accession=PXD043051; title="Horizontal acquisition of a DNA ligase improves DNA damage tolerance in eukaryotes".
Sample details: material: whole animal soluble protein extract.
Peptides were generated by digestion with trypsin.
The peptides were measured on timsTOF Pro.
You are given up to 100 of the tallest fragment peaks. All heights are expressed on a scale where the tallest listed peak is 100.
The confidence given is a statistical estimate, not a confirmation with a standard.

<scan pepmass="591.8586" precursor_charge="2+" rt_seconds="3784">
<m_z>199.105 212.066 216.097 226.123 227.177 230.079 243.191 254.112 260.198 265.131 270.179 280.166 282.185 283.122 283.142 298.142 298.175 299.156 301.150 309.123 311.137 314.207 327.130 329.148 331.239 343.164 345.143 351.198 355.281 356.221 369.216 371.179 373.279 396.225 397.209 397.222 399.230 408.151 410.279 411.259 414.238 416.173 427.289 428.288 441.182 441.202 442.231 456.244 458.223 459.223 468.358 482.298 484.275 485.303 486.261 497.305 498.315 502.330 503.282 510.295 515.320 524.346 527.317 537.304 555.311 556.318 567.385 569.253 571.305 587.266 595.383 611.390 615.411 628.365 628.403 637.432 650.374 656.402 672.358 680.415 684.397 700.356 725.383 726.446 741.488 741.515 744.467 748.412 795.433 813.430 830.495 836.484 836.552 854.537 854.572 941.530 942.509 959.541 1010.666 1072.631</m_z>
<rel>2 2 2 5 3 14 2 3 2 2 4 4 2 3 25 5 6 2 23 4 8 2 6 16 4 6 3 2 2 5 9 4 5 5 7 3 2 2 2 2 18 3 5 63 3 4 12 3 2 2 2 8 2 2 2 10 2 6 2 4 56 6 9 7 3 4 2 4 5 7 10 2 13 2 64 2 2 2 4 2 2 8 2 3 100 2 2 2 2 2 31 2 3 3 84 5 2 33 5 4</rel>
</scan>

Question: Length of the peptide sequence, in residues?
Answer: It contains 12 residues.

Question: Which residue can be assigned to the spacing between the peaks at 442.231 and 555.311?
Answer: The spacing comes out at 113.080. That corresponds to leucine or isoleucine (L/I), residue mass 113.084.

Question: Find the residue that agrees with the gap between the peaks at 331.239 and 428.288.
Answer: With a residue mass of 97.053, proline (P) matches the gap of 97.049.

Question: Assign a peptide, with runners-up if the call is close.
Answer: GDGVILISPLAK
Estimated confidence: secure, 99%
Alternatives: -

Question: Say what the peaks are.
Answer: 331.239 is y3, 428.288 is y4, 515.320 is y5, 628.403 is y6, 741.488 is y7, 854.572 is y8, 1010.666 is y10, 230.079 is b3, 329.148 is b4, 442.231 is b5, 555.311 is b6, 314.207 is y3-NH3, 410.279 is y4-H2O, 411.259 is y4-NH3, 497.305 is y5-H2O, 836.552 is y8-H2O, 212.066 is b3-H2O, 311.137 is b4-H2O, 537.304 is b6-H2O, 301.150 is a4, 414.238 is a5, 527.317 is a6, 227.177 is IL internal, 280.166 is ISP-H2O internal, 282.185 is PLA internal, 298.175 is ISP internal, 369.216 is SPLA internal

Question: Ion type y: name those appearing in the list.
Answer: y3, y4, y5, y6, y7, y8 and y10.

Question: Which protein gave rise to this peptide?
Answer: U6 snRNA-associated Sm-like protein LSm3 (LSM3, A0A815VJ33, Adineta ricciae), residues 91 to 102; the same sequence is also encoded elsewhere (other genes: 1).